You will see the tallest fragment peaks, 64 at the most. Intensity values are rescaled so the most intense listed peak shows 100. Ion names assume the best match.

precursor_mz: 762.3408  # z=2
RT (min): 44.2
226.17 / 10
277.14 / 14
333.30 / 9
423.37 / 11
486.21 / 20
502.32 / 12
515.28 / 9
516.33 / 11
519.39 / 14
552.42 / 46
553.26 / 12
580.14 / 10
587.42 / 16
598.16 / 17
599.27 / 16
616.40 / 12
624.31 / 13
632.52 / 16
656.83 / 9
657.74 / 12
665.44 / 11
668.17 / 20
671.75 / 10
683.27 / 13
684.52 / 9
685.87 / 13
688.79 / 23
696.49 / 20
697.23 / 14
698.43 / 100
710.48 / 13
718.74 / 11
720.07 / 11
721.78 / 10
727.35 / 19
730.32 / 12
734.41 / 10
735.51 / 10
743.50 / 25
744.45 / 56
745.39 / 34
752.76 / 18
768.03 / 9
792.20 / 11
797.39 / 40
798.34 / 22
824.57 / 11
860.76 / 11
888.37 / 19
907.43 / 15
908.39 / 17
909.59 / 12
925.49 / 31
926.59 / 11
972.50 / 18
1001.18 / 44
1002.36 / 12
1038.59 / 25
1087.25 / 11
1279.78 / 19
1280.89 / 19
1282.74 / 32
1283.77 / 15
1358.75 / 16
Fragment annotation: 552.42 is y4 | 683.27 is y5 +M | 797.39 is y6 +N | 925.49 is y7 +Q | 1038.59 is y8 +I | 1282.74 is y10 +DE | 486.21 is b4 | 727.35 is b6 +IQ | 972.50 is b8 +NM | 1358.75 is b11 +KEE | 277.14 is y2-H2O | 665.44 is y5-H2O | 907.43 is y7-H2O | 908.39 is y7-NH3 | 710.48 is b6-NH3 | 553.26 is y4 M+1 | 798.34 is y6 M+1 | 909.59 is y7-NH3 M+1 | 926.59 is y7 M+1 | 1283.77 is y10 M+1
Putative peptide: LQDEIQNMKEEM(ox) (very high, 99%)
Modified residues: oxidation on M12
Calculated monoisotopic mass: 1522.6643 Da
Explained intensity: 34%
Cleavages seen: 7 of 11
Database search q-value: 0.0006
Source protein: Vimentin (VIM, P08670)
Protein's organism: Homo sapiens
Observed mass: 1522.667 Da
Order not shown by the fragments: L1-Q2, D3-E4, K9-E11

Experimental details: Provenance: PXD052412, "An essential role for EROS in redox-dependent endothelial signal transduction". The sample derives from Homo sapiens. Sample conditions: strain: HUVEC; material: cells. Enzymatic digestion was performed using trypsin. Instrument: LTQ Orbitrap Elite; fragmentation: CID. Expect fragment mass errors of up to 0.5 m/z.